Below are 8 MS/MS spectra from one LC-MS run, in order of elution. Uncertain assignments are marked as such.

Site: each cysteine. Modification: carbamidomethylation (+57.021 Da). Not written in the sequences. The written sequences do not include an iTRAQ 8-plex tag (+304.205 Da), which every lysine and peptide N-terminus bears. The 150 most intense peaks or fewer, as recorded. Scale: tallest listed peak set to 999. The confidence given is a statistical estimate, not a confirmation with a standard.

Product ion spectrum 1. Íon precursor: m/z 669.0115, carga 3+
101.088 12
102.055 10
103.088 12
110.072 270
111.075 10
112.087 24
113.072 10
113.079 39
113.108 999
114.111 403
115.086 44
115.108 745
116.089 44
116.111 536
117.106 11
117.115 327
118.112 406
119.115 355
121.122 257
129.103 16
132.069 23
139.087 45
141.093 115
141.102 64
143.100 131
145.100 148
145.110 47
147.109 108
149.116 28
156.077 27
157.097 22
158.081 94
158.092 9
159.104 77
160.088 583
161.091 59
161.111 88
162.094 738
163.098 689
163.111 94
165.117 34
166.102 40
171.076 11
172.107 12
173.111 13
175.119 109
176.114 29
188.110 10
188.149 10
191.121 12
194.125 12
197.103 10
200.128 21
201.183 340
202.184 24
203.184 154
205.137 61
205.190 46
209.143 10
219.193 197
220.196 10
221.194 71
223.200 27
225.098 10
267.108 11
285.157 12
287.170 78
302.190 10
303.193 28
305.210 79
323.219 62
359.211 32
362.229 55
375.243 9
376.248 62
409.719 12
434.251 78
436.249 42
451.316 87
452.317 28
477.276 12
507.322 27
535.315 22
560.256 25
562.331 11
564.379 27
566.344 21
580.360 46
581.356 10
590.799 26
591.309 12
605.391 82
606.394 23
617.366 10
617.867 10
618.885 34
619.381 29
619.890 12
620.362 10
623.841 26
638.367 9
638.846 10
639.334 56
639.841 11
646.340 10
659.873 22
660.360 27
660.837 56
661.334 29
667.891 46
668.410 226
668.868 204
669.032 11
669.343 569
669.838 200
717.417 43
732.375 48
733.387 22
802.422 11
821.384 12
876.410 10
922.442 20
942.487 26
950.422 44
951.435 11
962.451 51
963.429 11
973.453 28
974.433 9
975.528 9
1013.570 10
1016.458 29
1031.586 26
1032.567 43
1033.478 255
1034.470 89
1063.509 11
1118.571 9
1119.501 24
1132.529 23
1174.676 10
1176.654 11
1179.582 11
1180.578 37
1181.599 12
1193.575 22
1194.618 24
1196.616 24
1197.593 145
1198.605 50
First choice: EQGSDEISHHEK as its M+1 isotope (prob. 70%)
Peak labels: 451.316 = y1; 580.360 = y2; 717.417 = y3; 359.211 = y3²⁺; 434.251 = b1; 821.384 = b5; 950.422 = b6; 1063.509 = b7; 1132.529 = b8-H2O; 102.055 = imm E; 110.072 = imm H; 305.210 = intact tag; 113.108 = tag reporter; 114.111 = tag reporter; 115.108 = tag reporter; 116.111 = tag reporter; 117.106 = tag reporter; 117.115 = tag reporter; 118.112 = tag reporter; 119.115 = tag reporter; 121.122 = tag reporter; 111.075 = imm H 13C; 452.317 = y1 13C

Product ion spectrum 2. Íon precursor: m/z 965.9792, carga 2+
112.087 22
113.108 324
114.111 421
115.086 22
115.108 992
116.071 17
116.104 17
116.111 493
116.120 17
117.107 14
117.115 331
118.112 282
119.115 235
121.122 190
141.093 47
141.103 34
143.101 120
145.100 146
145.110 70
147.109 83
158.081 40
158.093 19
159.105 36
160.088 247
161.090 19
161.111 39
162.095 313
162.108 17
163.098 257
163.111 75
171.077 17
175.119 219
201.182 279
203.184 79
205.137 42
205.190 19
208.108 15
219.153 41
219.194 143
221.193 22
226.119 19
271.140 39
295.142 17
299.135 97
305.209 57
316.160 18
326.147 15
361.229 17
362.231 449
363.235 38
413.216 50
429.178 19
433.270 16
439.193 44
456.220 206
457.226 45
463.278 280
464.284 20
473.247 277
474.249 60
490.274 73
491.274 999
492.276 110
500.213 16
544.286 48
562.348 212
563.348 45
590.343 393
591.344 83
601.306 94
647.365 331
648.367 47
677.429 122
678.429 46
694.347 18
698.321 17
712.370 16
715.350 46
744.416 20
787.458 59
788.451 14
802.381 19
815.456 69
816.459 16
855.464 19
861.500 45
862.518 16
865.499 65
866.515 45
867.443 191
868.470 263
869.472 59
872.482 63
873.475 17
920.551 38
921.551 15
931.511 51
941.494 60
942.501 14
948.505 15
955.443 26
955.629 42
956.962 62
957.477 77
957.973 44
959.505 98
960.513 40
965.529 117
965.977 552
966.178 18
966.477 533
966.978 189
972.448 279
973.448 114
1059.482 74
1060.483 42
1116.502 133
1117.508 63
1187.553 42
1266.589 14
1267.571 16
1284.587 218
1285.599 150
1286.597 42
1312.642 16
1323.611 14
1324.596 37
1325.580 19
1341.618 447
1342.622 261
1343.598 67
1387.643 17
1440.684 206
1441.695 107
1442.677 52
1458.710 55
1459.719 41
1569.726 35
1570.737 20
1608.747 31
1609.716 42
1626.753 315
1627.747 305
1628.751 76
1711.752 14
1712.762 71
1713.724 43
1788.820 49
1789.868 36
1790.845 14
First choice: GEVGPAGSP[Oxidation]GSNGAP[Oxidation]GQR (prob. 75%)
Peak labels: 175.119 = y1; 473.247 = y4; 544.286 = y5; 601.306 = y6; 715.350 = y7; 802.381 = y8; 972.448 = y10; 1059.482 = y11; 1116.502 = y12; 1187.553 = y13; 1284.587 = y14; 1341.618 = y15; 1440.684 = y16; 1569.726 = y17; 362.231 = b1; 491.274 = b2; 590.343 = b3; 647.365 = b4; 744.416 = b5; 815.456 = b6; 872.482 = b7; 959.505 = b8; 1458.710 = b14; 158.093 = y1-NH3; 456.220 = y4-NH3; 698.321 = y7-NH3; 1266.589 = y14-H2O; 1267.571 = y14-NH3; 1323.611 = y15-H2O; 1324.596 = y15-NH3; 941.494 = b8-H2O; 1312.642 = b12-H2O; 463.278 = a2; 562.348 = a3; 787.458 = a6; 931.511 = a8; 956.962 = prec-H2O²⁺; 957.477 = prec-NH3²⁺; 965.977 = prec²⁺; 171.077 = internal P[Oxidation]G; 226.119 = internal GPA; 299.135 = internal P[Oxidation]GQ; 500.213 = internal P[Oxidation]GSNGA; 112.087 = imm R-NH3; 113.108 = tag reporter; 114.111 = tag reporter; 115.108 = tag reporter; 116.104 = tag reporter; 116.111 = tag reporter; 116.120 = tag reporter; 117.107 = tag reporter; 117.115 = tag reporter; 118.112 = tag reporter; 119.115 = tag reporter; 121.122 = tag reporter; 363.235 = b1 13C; 457.226 = y4-NH3 13C; 464.284 = a2 13C; 474.249 = y4 13C; 492.276 = b2 13C; 563.348 = a3 13C; 591.344 = b3 13C; 648.367 = b4 13C; 816.459 = b6 13C; 942.501 = b8-H2O 13C; 957.973 = prec-NH3²⁺ 13C; 960.513 = b8 13C; 966.477 = prec²⁺ 13C; 966.978 = prec²⁺ 13C2; 973.448 = y10 13C; 1060.483 = y11 13C; 1117.508 = y12 13C; 1285.599 = y14 13C; 1286.597 = y14 13C2; 1342.622 = y15 13C; 1441.695 = y16 13C; 1459.719 = b14 13C; 1570.737 = y17 13C

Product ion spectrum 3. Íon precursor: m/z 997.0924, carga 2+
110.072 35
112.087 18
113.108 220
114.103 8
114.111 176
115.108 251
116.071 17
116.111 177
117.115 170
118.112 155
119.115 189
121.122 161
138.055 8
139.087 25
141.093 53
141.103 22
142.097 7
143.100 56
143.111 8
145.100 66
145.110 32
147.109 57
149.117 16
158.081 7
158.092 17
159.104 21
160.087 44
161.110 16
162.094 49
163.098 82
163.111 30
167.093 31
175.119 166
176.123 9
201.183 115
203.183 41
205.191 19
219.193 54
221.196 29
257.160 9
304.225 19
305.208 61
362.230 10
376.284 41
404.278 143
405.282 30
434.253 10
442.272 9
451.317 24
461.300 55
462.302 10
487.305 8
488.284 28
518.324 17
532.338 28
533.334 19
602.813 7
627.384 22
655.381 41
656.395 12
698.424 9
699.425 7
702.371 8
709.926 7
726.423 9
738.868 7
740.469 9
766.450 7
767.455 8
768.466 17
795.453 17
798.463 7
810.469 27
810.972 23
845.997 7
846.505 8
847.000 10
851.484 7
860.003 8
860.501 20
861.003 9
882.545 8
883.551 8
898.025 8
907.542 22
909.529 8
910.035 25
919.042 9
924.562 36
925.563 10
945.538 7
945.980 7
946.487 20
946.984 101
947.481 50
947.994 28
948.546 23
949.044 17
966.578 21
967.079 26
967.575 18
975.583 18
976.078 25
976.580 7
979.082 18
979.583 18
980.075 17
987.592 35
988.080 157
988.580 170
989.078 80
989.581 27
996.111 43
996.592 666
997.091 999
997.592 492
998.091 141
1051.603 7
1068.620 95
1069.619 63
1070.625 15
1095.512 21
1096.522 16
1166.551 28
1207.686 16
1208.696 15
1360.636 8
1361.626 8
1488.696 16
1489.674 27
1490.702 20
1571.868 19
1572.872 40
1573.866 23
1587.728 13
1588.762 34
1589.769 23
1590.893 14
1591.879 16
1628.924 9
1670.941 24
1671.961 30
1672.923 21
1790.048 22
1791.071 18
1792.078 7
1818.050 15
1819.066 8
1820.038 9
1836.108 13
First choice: VGGHLRPGIVQSGGVVR as its M+1 isotope (prob. 99%)
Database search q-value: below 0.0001 | From protein: Basement membrane-specific heparan sulfate proteoglycan core protein (HSPG2, P98160) | Taxon: Homo sapiens | Residues the ladder does not order: P7-Q11
Peak labels: 175.119 = y1; 487.305 = y5; 1068.620 = y11; 766.450 = y15²⁺; 404.278 = b1; 461.300 = b2; 518.324 = b3; 655.381 = b4; 768.466 = b5; 924.562 = b6; 709.926 = b11²⁺; 810.469 = b14²⁺; 860.003 = b15²⁺; 1818.050 = b16; 909.529 = b16²⁺; 158.092 = y1-NH3; 257.160 = y2-NH3; 1051.603 = y11-NH3; 1207.686 = y12-NH3; 1571.868 = y16-NH3; 907.542 = b6-NH3; 851.484 = b15-NH3²⁺; 376.284 = a1; 627.384 = a4; 740.469 = a5; 987.592 = prec-H2O²⁺; 988.080 = prec-NH3²⁺; 996.592 = prec²⁺; 110.072 = imm H; 112.087 = imm R-NH3; 113.108 = tag reporter; 114.103 = tag reporter; 114.111 = tag reporter; 115.108 = tag reporter; 116.111 = tag reporter; 117.115 = tag reporter; 118.112 = tag reporter; 119.115 = tag reporter; 121.122 = tag reporter; 176.123 = y1 13C; 405.282 = b1 13C; 462.302 = b2 13C; 810.972 = b14²⁺ 13C; 860.501 = b15²⁺ 13C; 861.003 = b15²⁺ 13C2; 910.035 = b16²⁺ 13C; 925.563 = b6 13C; 988.580 = prec-NH3²⁺ 13C; 989.078 = prec-NH3²⁺ 13C2; 989.581 = prec-NH3²⁺ 13C3; 997.091 = prec²⁺ 13C; 997.592 = prec²⁺ 13C2; 998.091 = prec²⁺ 13C3; 1069.619 = y11 13C; 1070.625 = y11 13C2; 1208.696 = y12-NH3 13C; 1572.872 = y16-NH3 13C; 1573.866 = y16-NH3 13C2; 1819.066 = b16 13C

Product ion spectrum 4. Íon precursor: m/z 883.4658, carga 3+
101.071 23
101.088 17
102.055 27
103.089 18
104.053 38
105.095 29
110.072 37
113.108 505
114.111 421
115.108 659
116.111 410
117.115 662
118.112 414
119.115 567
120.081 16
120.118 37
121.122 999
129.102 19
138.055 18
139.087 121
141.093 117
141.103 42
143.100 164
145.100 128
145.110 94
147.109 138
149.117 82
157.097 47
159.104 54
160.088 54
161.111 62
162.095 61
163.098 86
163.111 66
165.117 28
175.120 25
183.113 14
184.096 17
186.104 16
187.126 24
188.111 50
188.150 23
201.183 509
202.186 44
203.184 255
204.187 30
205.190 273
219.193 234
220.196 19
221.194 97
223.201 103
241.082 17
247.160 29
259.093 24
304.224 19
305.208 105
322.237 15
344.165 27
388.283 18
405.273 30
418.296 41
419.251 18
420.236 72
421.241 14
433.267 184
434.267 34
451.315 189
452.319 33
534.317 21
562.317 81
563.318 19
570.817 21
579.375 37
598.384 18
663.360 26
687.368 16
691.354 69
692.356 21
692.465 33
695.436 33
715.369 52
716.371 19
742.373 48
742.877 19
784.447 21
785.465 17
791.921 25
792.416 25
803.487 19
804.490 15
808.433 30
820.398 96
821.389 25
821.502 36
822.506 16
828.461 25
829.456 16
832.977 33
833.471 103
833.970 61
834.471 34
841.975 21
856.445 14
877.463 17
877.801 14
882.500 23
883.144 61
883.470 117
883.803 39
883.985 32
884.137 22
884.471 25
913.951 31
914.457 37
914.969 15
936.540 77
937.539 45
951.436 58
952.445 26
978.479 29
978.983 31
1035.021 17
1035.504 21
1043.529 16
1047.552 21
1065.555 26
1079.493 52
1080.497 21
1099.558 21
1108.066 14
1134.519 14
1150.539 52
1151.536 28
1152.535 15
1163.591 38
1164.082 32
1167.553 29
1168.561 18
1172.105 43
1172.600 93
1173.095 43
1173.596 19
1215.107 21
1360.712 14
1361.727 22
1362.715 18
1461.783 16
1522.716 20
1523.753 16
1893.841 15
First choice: QEEEMQAKEDELQK as its M+1 isotope (prob. 99%)
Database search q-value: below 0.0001 | From protein: Myosin-11 (MYH11, P35749) | Taxon: Homo sapiens | Residues the ladder does not order: none
Peak labels: 451.315 = y1; 579.375 = y2; 692.465 = y3; 821.502 = y4; 936.540 = y5; 1065.555 = y6; 1043.529 = y12²⁺; 1108.066 = y13²⁺; 433.267 = b1; 562.317 = b2; 691.354 = b3; 820.398 = b4; 951.436 = b5; 1079.493 = b6; 1150.539 = b7; 791.921 = b8²⁺; 856.445 = b9²⁺; 913.951 = b10²⁺; 978.479 = b11²⁺; 1035.021 = b12²⁺; 803.487 = y4-H2O; 1047.552 = y6-H2O; 1099.558 = y13-NH3²⁺; 405.273 = a1; 534.317 = a2; 663.360 = a3; 877.463 = prec-NH3³⁺; 101.071 = imm Q; 102.055 = imm E; 104.053 = imm M; 113.108 = tag reporter; 114.111 = tag reporter; 115.108 = tag reporter; 116.111 = tag reporter; 117.115 = tag reporter; 118.112 = tag reporter; 119.115 = tag reporter; 120.118 = tag reporter; 121.122 = tag reporter; 434.267 = b1 13C; 452.319 = y1 13C; 563.318 = b2 13C; 692.356 = b3 13C; 792.416 = b8²⁺ 13C; 804.490 = y4-H2O 13C; 822.506 = y4 13C; 877.801 = prec-NH3³⁺ 13C; 914.457 = b10²⁺ 13C; 937.539 = y5 13C; 952.445 = b5 13C; 978.983 = b11²⁺ 13C; 1080.497 = b6 13C; 1151.536 = b7 13C; 1152.535 = b7 13C2

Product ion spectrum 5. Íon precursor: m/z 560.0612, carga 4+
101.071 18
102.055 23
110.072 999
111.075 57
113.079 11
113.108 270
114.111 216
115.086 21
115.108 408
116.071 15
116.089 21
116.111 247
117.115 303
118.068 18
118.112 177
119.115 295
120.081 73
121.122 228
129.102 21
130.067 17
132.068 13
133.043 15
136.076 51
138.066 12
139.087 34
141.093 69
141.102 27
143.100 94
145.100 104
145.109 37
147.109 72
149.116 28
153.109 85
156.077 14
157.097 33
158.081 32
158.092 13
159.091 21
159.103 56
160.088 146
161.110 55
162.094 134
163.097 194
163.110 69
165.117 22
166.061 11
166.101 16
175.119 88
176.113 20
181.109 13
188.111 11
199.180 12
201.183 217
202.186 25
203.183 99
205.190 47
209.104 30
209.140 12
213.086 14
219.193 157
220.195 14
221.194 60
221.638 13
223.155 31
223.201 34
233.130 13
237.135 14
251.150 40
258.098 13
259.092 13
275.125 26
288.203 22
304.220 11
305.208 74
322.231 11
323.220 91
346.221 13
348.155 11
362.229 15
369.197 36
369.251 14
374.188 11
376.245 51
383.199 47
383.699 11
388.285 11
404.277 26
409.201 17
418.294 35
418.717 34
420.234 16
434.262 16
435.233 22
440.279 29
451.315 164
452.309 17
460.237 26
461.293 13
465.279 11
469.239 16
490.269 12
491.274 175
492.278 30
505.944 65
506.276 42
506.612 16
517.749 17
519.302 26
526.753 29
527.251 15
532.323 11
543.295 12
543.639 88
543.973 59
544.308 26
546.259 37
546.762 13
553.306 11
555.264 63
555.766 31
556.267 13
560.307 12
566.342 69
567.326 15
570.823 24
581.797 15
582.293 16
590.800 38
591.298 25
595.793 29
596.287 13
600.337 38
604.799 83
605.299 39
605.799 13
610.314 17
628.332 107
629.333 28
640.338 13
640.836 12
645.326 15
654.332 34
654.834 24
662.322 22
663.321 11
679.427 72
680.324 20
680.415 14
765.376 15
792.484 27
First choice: ADHHATN[Deamidated]GVVHLIDK as its M+1 isotope (prob. 90%)
From protein: Transforming growth factor-beta-induced protein ig-h3 (TGFBI, Q15582) | Taxon: Homo sapiens | Residues the ladder does not order: H11-L12
Peak labels: 451.315 = y1; 566.342 = y2; 679.427 = y3; 376.245 = b1; 491.274 = b2; 628.332 = b3; 383.199 = b4²⁺; 418.717 = b5²⁺; 469.239 = b6²⁺; 526.753 = b7²⁺; 555.264 = b8²⁺; 604.799 = b9²⁺; 654.332 = b10²⁺; 460.237 = b6-H2O²⁺; 517.749 = b7-H2O²⁺; 546.259 = b8-H2O²⁺; 595.793 = b9-H2O²⁺; 596.287 = b9-NH3²⁺; 645.326 = b10-H2O²⁺; 600.337 = a3; 110.072 = imm H; 305.208 = intact tag; 113.108 = tag reporter; 114.111 = tag reporter; 115.108 = tag reporter; 116.111 = tag reporter; 117.115 = tag reporter; 118.112 = tag reporter; 119.115 = tag reporter; 121.122 = tag reporter; 111.075 = imm H 13C; 383.699 = b4²⁺ 13C; 492.278 = b2 13C; 527.251 = b7²⁺ 13C; 546.762 = b8-H2O²⁺ 13C; 555.766 = b8²⁺ 13C; 556.267 = b8²⁺ 13C2; 605.299 = b9²⁺ 13C; 605.799 = b9²⁺ 13C2; 629.333 = b3 13C; 654.834 = b10²⁺ 13C

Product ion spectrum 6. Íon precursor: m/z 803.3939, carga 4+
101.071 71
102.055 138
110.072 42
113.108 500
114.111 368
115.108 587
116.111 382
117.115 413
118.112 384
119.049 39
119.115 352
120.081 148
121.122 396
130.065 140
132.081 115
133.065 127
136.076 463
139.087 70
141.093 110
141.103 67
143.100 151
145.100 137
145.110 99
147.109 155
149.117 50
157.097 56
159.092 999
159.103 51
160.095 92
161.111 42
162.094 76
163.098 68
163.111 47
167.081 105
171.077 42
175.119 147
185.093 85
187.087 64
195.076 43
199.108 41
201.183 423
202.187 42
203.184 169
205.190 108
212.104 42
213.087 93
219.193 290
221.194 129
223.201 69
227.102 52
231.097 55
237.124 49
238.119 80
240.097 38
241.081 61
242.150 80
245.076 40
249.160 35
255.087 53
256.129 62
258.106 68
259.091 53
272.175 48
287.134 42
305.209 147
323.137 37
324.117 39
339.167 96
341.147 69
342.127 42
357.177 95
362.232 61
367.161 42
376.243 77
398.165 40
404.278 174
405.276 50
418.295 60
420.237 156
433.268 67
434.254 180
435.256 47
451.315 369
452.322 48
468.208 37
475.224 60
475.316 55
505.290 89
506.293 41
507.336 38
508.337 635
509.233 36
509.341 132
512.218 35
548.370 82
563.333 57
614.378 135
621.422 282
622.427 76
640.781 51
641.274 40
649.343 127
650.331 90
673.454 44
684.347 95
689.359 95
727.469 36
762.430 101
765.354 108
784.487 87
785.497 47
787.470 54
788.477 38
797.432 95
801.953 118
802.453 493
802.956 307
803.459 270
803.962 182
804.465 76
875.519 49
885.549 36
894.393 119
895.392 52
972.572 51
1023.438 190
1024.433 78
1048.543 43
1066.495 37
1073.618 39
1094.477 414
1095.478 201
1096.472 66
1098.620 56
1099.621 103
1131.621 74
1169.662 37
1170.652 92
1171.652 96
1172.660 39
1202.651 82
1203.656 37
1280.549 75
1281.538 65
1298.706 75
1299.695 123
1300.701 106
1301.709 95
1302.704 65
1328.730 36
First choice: DTEDEEAWIQETEPSATSTYLGK as its M+2 isotope (prob. 95%)
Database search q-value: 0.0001 | From protein: Spectrin alpha chain, erythrocytic 1 (SPTA1, P02549) | Taxon: Homo sapiens | Residues the ladder does not order: T2-E3, I9-E13, P14-A16, S18-T19
Peak labels: 451.315 = y1; 508.337 = y2; 621.422 = y3; 784.487 = y4; 972.572 = y6; 1073.618 = y7; 1328.730 = y10; 420.237 = b1; 650.331 = b3; 765.354 = b4; 894.393 = b5; 1023.438 = b6; 1094.477 = b7; 1280.549 = b8; 238.119 = internal PSA-H2O; 256.129 = internal PSA; 357.177 = internal PSAT; 101.071 = imm Q; 102.055 = imm E; 136.076 = imm Y; 159.092 = imm W; 305.209 = intact tag; 113.108 = tag reporter; 114.111 = tag reporter; 115.108 = tag reporter; 116.111 = tag reporter; 117.115 = tag reporter; 118.112 = tag reporter; 119.115 = tag reporter; 121.122 = tag reporter; 160.095 = imm W 13C; 452.322 = y1 13C; 509.341 = y2 13C; 622.427 = y3 13C; 785.497 = y4 13C; 895.392 = b5 13C; 1024.433 = b6 13C; 1095.478 = b7 13C; 1096.472 = b7 13C2

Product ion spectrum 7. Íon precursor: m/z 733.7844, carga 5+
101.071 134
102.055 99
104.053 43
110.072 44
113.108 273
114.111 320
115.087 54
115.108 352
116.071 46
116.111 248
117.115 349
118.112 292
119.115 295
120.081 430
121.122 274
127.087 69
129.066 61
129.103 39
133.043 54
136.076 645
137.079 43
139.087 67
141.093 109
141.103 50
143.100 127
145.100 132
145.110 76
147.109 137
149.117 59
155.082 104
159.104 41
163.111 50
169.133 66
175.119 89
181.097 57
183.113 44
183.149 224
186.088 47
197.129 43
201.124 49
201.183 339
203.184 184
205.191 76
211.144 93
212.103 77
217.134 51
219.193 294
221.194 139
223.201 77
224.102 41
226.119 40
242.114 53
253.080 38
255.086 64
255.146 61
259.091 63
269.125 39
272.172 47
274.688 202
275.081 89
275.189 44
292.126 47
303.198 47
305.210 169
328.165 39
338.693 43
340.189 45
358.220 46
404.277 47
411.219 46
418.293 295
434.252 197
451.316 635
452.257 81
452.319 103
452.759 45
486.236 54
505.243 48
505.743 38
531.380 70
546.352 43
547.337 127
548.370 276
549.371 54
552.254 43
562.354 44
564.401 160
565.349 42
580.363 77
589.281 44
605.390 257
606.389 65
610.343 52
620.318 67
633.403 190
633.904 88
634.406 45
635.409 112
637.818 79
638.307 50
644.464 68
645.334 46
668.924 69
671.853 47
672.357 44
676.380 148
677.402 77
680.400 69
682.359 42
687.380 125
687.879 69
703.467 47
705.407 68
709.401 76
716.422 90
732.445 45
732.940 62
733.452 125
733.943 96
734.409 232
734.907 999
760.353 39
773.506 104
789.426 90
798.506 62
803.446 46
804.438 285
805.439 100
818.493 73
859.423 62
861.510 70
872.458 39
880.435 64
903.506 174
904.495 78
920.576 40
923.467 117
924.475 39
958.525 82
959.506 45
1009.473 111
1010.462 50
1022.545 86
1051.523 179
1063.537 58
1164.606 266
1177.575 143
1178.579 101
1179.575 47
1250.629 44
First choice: ELEQVCNPIISGLYQGAGGPGPGGFGAQGPK as its M+1 isotope (prob. 85%)
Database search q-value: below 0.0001 | From protein: Heat shock 70 kDa protein 1A (HSPA1A, P0DMV8) | Taxon: Homo sapiens | Residues the ladder does not order: P8-Y14, Q15-G19, P20-G21, P22-F25, G26-Q28
Peak labels: 451.316 = y1; 548.370 = y2; 274.688 = y2²⁺; 605.390 = y3; 303.198 = y3²⁺; 861.510 = y6; 610.343 = y10²⁺; 687.380 = y12²⁺; 872.458 = y17²⁺; 434.252 = b1; 547.337 = b2; 676.380 = b3; 804.438 = b4; 903.506 = b5; 1063.537 = b6; 1177.575 = b7; 716.422 = y4-NH3; 186.088 = internal GAG; 212.103 = internal GGP; 269.125 = internal GGPG; 101.071 = imm Q; 102.055 = imm E; 133.043 = imm C(cam); 136.076 = imm Y; 305.210 = intact tag; 113.108 = tag reporter; 114.111 = tag reporter; 115.108 = tag reporter; 116.111 = tag reporter; 117.115 = tag reporter; 118.112 = tag reporter; 119.115 = tag reporter; 121.122 = tag reporter; 137.079 = imm Y 13C; 275.189 = y2²⁺ 13C; 452.319 = y1 13C; 549.371 = y2 13C; 606.389 = y3 13C; 687.879 = y12²⁺ 13C; 805.439 = b4 13C; 1178.579 = b7 13C; 1179.575 = b7 13C2

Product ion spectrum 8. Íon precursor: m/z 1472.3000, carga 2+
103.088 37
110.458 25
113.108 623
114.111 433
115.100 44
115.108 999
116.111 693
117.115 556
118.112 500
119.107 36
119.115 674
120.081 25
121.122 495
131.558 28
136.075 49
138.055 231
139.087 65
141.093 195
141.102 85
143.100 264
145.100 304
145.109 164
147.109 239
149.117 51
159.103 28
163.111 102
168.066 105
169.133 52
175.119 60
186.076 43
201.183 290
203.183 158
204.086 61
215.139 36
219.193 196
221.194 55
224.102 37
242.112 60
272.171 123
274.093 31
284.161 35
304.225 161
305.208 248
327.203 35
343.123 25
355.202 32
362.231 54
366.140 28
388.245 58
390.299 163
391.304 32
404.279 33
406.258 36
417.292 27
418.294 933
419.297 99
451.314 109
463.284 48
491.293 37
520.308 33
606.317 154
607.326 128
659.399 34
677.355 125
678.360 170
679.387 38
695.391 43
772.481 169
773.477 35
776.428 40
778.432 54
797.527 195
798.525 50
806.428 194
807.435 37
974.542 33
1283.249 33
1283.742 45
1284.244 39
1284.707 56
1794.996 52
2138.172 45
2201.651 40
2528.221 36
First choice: TGGSAQPETPYSGPGLLIDSLVLLPR as its M+1 isotope (prob. 90%)
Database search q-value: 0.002 | From protein: Laminin subunit beta-2 (LAMB2, P55268) | Taxon: Homo sapiens | Residues the ladder does not order: S4-A5, P7-D19, S20-L24
Peak labels: 175.119 = y1; 272.171 = y2; 797.527 = y7; 406.258 = b1; 463.284 = b2; 520.308 = b3; 678.360 = b5; 806.428 = b6; 778.432 = a6; 136.075 = imm Y; 113.108 = tag reporter; 114.111 = tag reporter; 115.108 = tag reporter; 116.111 = tag reporter; 117.115 = tag reporter; 118.112 = tag reporter; 119.107 = tag reporter; 119.115 = tag reporter; 121.122 = tag reporter; 798.525 = y7 13C; 807.435 = b6 13C

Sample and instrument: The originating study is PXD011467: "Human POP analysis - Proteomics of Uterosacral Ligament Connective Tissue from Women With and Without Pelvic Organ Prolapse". Source species: Homo sapiens. Sample details: material: uterosacral ligament connective tissue. The proteins were cleaved with trypsin. What were the spectra measured on? Q Exactive.